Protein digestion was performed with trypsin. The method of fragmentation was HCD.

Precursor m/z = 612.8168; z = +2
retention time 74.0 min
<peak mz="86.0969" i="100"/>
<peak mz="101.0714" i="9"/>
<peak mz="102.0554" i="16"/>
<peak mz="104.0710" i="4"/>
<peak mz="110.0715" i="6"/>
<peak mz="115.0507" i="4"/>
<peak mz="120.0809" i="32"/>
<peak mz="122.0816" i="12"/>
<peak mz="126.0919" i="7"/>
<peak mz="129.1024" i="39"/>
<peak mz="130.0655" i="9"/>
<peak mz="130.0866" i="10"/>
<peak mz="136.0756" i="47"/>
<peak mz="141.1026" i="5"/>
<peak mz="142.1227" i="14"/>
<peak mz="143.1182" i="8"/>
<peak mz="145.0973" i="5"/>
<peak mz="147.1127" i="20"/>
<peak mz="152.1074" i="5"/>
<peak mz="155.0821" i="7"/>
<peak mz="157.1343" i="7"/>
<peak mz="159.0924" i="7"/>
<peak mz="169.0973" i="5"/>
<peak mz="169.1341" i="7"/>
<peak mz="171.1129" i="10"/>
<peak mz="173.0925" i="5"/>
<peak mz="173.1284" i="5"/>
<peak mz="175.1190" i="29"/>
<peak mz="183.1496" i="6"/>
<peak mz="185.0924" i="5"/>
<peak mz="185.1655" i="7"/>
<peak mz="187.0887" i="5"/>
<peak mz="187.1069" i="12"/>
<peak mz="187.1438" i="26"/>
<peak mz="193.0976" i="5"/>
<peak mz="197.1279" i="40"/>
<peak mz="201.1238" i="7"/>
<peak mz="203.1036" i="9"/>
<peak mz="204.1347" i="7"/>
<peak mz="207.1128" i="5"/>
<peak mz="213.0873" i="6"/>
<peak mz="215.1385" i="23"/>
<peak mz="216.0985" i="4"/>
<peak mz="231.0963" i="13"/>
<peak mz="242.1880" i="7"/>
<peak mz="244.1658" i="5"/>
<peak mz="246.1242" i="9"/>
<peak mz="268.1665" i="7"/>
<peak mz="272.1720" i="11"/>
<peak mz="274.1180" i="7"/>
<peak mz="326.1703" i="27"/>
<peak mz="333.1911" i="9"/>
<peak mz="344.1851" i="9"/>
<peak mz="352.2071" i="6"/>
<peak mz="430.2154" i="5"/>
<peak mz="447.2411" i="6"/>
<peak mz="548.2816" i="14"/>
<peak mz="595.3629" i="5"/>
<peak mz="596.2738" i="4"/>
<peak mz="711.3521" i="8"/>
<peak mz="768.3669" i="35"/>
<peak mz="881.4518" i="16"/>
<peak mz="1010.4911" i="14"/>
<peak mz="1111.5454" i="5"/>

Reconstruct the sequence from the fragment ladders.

A neutral mass of 1223.619 Da follows from the precursor at m/z 612.8168 with charge 2+.

y series, read from the C-terminus, starting from water plus a proton (19.018):
y1 147.1127: +128.0949 = K
y2 333.1911: +186.0784 = W
y3 447.2411: +114.0500 = N
y4 548.2816: +101.0405 = T
y5 711.3521: +163.0705 = Y
y6 768.3669: +57.0148 = G
y7 881.4518: +113.0849 = L/I
y8 1010.4911: +129.0393 = E
y9 1111.5454: +101.0543 = T
From the final y ion to the whole peptide (MH+): 113.08 = L/I

The b series is read from the N-terminus and starts from a proton (1.007):
b2 215.1385: +214.1312 = a gap consistent with L/I + T
b3 344.1851: +129.0466 = E

The peptide that matches is LTELGYTNWK, with a calculated mass of 1223.619 Da. Caveat: nothing in these steps tells L from I.

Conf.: confident, 99%
Peak identities:
- immonium L/I, 86.0969
- immonium E, 102.0554
- y1-H2O, 129.1024
- y1-NH3, 130.0866
- immonium Y, 136.0756
- internal LG-CO, 143.1182
- y1, 147.1127
- immonium W, 159.0924
- internal LG, 171.1129
- a2, 187.1438
- b2-H2O, 197.1279
- internal TE-CO, 203.1036
- internal TE-H2O, 213.0873
- b2, 215.1385
- internal TN, 216.0985
- internal TE, 231.0963
- b3-H2O, 326.1703
- y2, 333.1911
- b3, 344.1851
- y3, 447.2411
- y4, 548.2816
- y5, 711.3521
- y6, 768.3669
- y7, 881.4518
- y8, 1010.4911
- y9, 1111.5454